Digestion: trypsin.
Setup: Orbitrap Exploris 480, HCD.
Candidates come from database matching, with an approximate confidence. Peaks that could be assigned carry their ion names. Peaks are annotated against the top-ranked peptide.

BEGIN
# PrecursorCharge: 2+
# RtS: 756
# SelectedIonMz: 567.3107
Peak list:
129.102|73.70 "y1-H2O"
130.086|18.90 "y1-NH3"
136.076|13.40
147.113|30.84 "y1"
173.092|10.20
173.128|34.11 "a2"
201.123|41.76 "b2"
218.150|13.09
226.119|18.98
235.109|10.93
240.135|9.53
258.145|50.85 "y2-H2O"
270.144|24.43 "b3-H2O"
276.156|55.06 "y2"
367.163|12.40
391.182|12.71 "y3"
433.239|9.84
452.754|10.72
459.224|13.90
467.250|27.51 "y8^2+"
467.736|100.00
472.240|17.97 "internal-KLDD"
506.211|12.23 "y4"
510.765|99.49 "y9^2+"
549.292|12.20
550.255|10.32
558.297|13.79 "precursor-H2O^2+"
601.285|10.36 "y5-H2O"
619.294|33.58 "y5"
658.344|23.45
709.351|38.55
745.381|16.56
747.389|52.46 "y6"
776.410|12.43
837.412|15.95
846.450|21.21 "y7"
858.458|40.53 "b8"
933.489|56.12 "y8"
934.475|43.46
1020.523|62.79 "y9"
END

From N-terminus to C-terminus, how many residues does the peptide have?
The peptide has 10 residues.

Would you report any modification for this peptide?
No, there is none to report.

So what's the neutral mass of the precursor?
With 1.00728 as the proton mass, (m/z − 1.00728) × 2 = 1132.607 Da.

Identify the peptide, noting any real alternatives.
ISSVKLDDEK [fairly high, 90%]

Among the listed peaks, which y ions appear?
y1, y2, y3, y4, y5, y6, y7, y8 and y9.